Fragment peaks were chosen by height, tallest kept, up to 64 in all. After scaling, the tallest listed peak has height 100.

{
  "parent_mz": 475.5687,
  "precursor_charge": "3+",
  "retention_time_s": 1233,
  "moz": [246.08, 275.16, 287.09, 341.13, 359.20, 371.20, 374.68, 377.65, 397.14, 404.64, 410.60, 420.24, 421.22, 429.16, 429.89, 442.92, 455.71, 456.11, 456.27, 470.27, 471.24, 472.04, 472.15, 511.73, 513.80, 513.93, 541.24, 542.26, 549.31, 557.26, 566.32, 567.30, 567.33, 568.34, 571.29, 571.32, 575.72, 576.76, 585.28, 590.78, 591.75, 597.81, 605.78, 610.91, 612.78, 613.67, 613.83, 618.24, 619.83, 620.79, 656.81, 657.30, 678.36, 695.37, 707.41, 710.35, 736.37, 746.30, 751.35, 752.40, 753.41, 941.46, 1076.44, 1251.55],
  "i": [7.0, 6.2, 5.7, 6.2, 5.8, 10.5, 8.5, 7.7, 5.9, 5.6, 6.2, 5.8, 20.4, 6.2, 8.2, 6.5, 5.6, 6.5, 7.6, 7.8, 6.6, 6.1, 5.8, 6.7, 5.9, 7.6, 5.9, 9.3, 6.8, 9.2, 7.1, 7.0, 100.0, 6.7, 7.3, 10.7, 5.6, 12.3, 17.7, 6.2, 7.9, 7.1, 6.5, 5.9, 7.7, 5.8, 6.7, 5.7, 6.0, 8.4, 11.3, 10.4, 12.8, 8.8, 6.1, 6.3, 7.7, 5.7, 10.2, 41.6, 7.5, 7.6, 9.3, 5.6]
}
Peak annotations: {"y5-H2O 2+": 275.16, "y3": 371.20, "y4": 470.27, "b6": 542.26, "y5-H2O": 549.31, "y5": 567.33, "y11-NH3 2+": 576.76, "y11 2+": 585.28, "y12 2+": 620.79, "y6-NH3": 678.36, "y6": 695.37, "y7": 752.40}
Rank 1: LAADNGMGQPVSHK (almost certain, 99%)
Elemental formula: C59H97N19O20S | Calculated mass: 1423.6878 Da | Error: -2.5 ppm | Intensity explained: 39% | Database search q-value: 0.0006 | Protein match: Malate dehydrogenase (NEF87_004182, A0ABY6HWK7) | Location: 85-98 | Organism: Candidatus Lokiarchaeum | Precursor neutral mass: 1423.684 Da

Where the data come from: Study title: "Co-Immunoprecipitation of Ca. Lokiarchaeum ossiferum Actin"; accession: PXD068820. The analysed material came from Candidatus Lokiarchaeum ossiferum. Sample conditions: material: formaldehyde-crosslinked cell lysate; treatment: anti-Lokiactin antibody pull-down; extract: immunoprecipitation, on-bead digest. enzyme=trypsin. Spectra were acquired on timsTOF HT.